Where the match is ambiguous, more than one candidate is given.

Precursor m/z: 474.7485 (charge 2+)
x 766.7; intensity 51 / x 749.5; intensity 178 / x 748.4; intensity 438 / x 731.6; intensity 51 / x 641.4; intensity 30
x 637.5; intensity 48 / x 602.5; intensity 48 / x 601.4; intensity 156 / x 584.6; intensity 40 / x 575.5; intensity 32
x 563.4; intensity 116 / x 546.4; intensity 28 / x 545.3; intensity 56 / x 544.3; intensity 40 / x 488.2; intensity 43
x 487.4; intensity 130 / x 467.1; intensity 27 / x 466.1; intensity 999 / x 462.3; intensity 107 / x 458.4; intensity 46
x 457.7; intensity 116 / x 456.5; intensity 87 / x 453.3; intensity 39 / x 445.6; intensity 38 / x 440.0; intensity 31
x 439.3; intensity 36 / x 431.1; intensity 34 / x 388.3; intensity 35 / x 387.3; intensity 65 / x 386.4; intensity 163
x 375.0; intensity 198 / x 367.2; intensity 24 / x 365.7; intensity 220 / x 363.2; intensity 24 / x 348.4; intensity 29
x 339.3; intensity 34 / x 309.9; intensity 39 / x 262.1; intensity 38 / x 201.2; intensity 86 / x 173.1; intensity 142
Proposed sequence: SLFNTPNR
Posterior probability: 99%
Molecular formula: C41H65N13O13
Theoretical neutral mass: 947.4825 Da
Matched intensity: 75%
Cleavages seen: 4 of 7
Specificity: one end was not made by the enzyme
Assignments: y3 386.4, y4 487.4, y5 601.4, y6 748.4, y6²⁺ 375.0, b2 201.2, b3 348.4, b4 462.3, b5 563.4, y6-H2O²⁺ 365.7, b5-H2O 545.3, a2 173.1, precursor-H2O²⁺ 466.1, y4 iso1 488.2, y5 iso1 602.5, y6 iso1 749.5

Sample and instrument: The peptides come from proteins digested with trypsin. Ion dissociation was performed by CID. Expect fragment mass errors of up to 0.5 m/z.